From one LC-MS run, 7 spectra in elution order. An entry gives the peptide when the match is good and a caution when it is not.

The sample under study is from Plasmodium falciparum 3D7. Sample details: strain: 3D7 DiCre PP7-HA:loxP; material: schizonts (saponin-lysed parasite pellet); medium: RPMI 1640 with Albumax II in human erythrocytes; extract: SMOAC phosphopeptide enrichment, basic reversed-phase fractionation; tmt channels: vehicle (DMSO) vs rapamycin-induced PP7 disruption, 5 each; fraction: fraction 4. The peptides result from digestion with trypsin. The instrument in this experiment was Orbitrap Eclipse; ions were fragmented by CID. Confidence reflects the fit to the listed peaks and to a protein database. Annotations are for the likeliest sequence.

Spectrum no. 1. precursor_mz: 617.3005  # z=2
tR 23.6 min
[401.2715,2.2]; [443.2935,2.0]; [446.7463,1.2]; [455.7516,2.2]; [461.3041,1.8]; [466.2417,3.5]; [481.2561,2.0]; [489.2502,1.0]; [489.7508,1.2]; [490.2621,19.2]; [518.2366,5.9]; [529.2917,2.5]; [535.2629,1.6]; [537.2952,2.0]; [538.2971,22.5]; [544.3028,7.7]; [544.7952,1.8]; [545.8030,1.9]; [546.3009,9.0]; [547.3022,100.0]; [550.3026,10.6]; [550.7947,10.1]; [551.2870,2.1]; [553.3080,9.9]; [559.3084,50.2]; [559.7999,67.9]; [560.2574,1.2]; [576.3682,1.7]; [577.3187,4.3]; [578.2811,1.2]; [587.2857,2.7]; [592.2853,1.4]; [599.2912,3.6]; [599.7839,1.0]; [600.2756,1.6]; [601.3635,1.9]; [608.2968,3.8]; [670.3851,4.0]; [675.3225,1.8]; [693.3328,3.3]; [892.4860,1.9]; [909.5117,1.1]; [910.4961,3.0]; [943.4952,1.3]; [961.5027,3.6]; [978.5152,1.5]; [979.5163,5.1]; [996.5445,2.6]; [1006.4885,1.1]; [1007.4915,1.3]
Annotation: {"443.2935": "b2", "446.7463": "b7++", "481.2561": "b8-H3PO4++", "535.2629": "y5-H3PO4", "592.2853": "y6-H3PO4", "601.3635": "b4", "608.2968": "parent-H2O++", "670.3851": "b5-H2O", "693.3328": "y7-H3PO4", "892.4860": "b7", "961.5027": "b8-H3PO4"}
Best match: (tmt)-GRTGSFGS(ph)R
Match probability: 60%
Close rivals: (tmt)-GRTGS(ph)FGSR (30%)

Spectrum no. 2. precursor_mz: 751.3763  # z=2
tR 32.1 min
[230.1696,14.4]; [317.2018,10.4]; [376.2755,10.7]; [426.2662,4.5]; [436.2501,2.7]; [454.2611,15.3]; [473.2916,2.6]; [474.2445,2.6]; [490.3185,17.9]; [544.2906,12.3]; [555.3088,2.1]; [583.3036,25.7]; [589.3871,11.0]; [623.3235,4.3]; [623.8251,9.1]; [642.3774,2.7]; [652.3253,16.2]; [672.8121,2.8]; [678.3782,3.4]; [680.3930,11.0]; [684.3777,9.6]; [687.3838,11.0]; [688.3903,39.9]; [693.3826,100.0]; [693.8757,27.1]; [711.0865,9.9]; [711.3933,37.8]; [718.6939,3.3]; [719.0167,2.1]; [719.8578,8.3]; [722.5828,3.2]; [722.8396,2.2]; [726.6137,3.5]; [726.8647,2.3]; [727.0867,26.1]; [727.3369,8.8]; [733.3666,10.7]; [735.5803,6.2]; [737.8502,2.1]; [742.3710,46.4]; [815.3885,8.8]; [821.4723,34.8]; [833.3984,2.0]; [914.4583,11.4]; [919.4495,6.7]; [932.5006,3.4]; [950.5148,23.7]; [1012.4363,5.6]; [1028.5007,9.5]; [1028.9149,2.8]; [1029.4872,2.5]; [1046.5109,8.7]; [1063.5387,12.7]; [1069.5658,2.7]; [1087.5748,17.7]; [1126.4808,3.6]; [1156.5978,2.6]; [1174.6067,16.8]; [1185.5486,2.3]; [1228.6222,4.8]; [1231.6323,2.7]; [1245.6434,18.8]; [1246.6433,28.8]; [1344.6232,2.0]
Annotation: {"230.1696": "whole tag", "317.2018": "b1", "376.2755": "y1", "426.2662": "a2", "436.2501": "b2-H2O", "454.2611": "b2", "473.2916": "y2-NH3", "490.3185": "y2", "544.2906": "y7-H3PO4++", "555.3088": "a3", "583.3036": "b3", "589.3871": "y3", "652.3253": "b4-H3PO4", "742.3710": "parent-H2O++", "815.3885": "b5-H3PO4", "821.4723": "y5-H3PO4", "914.4583": "b6-H3PO4", "919.4495": "y5", "950.5148": "y6-H3PO4", "1012.4363": "b6", "1028.5007": "b7-H3PO4", "1087.5748": "y7-H3PO4", "1126.4808": "b7", "1185.5486": "y7"}
Best match: (tmt)-SHES(ph)YVNK(tmt)
Match probability: 99%
PTMs: a TMT 6/10/11-plex tag on the N-terminus, phosphorylation on S4 and a TMT 6/10/11-plex tag on K8
Residues the ladder does not order: S4-Y5

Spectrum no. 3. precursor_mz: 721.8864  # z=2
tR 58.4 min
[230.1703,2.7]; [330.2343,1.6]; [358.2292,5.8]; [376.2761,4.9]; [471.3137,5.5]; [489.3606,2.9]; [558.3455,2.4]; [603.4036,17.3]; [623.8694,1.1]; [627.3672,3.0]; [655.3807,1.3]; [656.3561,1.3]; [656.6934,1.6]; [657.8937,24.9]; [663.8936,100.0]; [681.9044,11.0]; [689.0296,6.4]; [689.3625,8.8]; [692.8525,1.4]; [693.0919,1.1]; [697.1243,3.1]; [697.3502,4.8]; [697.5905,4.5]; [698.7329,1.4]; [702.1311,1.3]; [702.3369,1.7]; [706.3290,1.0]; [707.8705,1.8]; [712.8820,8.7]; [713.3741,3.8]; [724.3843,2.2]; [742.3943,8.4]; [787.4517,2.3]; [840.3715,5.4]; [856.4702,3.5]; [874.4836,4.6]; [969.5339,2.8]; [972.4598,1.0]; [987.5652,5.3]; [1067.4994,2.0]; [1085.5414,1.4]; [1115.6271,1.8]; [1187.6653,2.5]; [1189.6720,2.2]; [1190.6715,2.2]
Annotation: {"230.1703": "whole tag", "330.2343": "a1", "358.2292": "b1", "376.2761": "y1", "471.3137": "b2", "489.3606": "y2", "558.3455": "b3", "603.4036": "y3", "627.3672": "b4-H3PO4", "712.8820": "parent-H2O++", "713.3741": "parent-NH3++", "742.3943": "b5-H3PO4", "787.4517": "y5-H3PO4", "840.3715": "b5", "874.4836": "y6-H3PO4", "972.4598": "y6", "987.5652": "y7-H3PO4", "1067.4994": "b7", "1085.5414": "y7"}
Best match: (tmt)-QISS(ph)DNLK(tmt)
Match probability: 98%
PTMs: a TMT 6/10/11-plex tag on the N-terminus, phosphorylation on S4 and a TMT 6/10/11-plex tag on K8
Residues the ladder does not order: S4-D5

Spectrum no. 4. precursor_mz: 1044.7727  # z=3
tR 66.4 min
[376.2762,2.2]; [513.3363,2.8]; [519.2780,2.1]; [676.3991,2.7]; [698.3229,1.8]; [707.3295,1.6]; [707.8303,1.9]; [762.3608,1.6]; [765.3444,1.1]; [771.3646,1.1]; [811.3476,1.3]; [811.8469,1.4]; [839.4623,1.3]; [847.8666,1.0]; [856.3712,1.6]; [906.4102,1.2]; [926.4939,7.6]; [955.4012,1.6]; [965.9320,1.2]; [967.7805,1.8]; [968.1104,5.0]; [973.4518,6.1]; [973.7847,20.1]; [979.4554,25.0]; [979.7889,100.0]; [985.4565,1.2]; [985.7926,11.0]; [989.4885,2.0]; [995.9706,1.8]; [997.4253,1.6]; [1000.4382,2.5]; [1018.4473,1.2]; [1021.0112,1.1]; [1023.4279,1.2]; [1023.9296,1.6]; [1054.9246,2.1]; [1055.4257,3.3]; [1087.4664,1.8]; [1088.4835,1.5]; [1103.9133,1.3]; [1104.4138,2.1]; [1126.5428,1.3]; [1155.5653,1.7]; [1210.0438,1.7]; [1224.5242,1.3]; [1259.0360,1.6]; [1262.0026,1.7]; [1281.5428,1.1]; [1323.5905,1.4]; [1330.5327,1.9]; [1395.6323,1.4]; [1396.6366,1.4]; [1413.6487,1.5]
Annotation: {"376.2762": "y1", "513.3363": "y2", "519.2780": "b3-H3PO4", "676.3991": "y3", "698.3229": "y9-H2O++", "707.3295": "y9++", "707.8303": "y9++ 13C", "762.3608": "b5-H3PO4", "811.3476": "b12-H3PO4++", "811.8469": "b12-H3PO4++ 13C", "839.4623": "y4", "856.3712": "y12-H3PO4++", "926.4939": "y5", "989.4885": "b7-H3PO4", "1023.4279": "y14++", "1023.9296": "y14++ 13C", "1054.9246": "b16-H3PO4++", "1055.4257": "b16-H3PO4++ 13C", "1087.4664": "b7", "1103.9133": "b16++", "1104.4138": "b16++ 13C", "1126.5428": "b8-H3PO4", "1155.5653": "y7", "1224.5242": "b8", "1323.5905": "b9", "1395.6323": "y9-H2O", "1396.6366": "y9-H2O 13C", "1413.6487": "y9"}
Best match: (tmt)-YGS(ph)NENLHVNS(ph)DEENDSYYHK(tmt)
Match probability: 99%
PTMs: a TMT 6/10/11-plex tag on the N-terminus, phosphorylation on S3, phosphorylation on S11 and a TMT 6/10/11-plex tag on K21
Residues the ladder does not order: Y1-L7, N10-D12, N15-D16

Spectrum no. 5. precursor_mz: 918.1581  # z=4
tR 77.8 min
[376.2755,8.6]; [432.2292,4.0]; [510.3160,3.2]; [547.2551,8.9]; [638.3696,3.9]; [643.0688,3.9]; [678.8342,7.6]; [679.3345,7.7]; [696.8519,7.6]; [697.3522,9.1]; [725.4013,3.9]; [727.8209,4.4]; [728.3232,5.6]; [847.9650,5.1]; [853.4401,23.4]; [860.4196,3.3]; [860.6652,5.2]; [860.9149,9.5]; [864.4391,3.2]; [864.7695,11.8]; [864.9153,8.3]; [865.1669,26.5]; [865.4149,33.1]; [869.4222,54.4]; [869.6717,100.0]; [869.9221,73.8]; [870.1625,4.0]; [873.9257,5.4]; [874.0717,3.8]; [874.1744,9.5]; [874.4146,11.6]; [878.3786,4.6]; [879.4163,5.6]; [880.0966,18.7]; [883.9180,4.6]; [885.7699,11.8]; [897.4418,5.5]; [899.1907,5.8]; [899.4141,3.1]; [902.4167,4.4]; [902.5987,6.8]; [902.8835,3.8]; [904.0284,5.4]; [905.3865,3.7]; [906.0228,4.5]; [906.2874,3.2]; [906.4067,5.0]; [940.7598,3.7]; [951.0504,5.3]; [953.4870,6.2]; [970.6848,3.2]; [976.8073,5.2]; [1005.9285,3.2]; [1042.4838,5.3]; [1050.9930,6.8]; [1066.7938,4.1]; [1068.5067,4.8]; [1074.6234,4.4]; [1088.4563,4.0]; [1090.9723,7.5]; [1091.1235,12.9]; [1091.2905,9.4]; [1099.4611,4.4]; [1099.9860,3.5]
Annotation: {"376.2755": "y1", "432.2292": "b2", "547.2551": "b3", "638.3696": "y3", "678.8342": "b8-H3PO4++", "679.3345": "b8-H3PO4++ 13C", "696.8519": "y10++", "697.3522": "y10++ 13C", "725.4013": "y4", "727.8209": "b8++", "728.3232": "b8++ 13C", "953.4870": "y6", "1068.5067": "y7", "1099.9860": "y16-NH3++"}
Best match: (tmt)-SDDHK(tmt)MS(ph)DQS(ph)YVEHPNIDNNSFDK(tmt)
Match probability: 80%
Close rivals: (tmt)-SDDHK(tmt)MS(ph)DQSY(ph)VEHPNIDNNSFDK(tmt) (5%)

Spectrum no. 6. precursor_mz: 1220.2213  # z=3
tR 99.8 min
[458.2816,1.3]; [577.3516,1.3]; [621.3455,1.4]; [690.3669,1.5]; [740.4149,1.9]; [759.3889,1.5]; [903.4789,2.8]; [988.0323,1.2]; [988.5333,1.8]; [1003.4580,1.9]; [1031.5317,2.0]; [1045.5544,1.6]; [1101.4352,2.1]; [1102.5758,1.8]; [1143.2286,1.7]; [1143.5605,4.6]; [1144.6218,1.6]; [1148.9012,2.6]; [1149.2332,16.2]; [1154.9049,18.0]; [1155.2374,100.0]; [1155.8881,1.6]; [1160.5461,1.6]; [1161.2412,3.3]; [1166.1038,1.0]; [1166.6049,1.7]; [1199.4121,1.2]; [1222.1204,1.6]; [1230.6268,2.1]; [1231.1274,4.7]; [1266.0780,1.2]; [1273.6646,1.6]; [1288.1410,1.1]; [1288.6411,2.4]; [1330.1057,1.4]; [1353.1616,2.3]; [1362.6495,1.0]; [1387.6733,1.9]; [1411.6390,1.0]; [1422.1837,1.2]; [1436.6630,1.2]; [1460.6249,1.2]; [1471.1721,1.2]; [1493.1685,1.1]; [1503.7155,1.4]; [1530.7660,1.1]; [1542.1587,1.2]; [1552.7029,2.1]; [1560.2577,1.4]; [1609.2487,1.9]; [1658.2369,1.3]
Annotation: {"458.2816": "b2", "577.3516": "y3", "621.3455": "b3", "690.3669": "b4-H3PO4", "740.4149": "y4", "903.4789": "y5", "988.0323": "y12++", "988.5333": "y12++ 13C", "1031.5317": "y6", "1101.4352": "b7-H3PO4", "1144.6218": "y7", "1166.1038": "y15++", "1166.6049": "y15++ 13C", "1199.4121": "b7", "1222.1204": "y16-NH3++", "1230.6268": "y16++", "1231.1274": "y16++ 13C", "1273.6646": "y8", "1288.1410": "y17++", "1288.6411": "y17++ 13C", "1530.7660": "y10"}
Best match: (tmt)-DIYS(ph)S(ph)EDEQNNSK(tmt)QEELQYYSNK(tmt)
Match probability: 90%
PTMs: a TMT 6/10/11-plex tag on the N-terminus, phosphorylation on S4, phosphorylation on S5, a TMT 6/10/11-plex tag on K13 and a TMT 6/10/11-plex tag on K23
Residues the ladder does not order: D1-I2, S4-E6, Q9-N11, S12-K13, Q14-E15, S21-K23

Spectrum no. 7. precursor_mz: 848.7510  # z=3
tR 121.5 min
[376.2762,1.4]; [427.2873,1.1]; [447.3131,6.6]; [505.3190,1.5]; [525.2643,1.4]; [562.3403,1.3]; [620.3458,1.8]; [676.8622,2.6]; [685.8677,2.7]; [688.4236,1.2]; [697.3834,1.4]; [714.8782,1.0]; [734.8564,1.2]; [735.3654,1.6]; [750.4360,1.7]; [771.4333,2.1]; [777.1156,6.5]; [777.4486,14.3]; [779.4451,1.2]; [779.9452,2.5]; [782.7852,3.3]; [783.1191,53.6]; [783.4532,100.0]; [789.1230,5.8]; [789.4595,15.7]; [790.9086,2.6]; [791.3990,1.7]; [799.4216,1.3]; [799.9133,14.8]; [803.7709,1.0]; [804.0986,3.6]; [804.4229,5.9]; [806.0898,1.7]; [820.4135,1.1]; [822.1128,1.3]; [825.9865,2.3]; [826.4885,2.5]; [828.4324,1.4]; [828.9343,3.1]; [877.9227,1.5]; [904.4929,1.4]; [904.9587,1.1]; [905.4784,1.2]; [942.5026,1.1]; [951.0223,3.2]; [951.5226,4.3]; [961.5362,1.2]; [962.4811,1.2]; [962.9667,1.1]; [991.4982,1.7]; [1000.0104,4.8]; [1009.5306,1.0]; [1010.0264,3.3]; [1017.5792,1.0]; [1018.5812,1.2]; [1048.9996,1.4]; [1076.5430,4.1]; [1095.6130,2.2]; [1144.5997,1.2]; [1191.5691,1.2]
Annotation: {"376.2762": "y1", "505.3190": "y2", "620.3458": "y3", "685.8677": "b10-H3PO4++", "734.8564": "b10++", "1076.5430": "y7", "1191.5691": "y8"}
Best match: (tmt)-REPNISS(ph)FIDNLNDDEK(tmt)
Match probability: 50%
Close rivals: (tmt)-REPNIS(ph)SFIDNLNDDEK(tmt) (35%)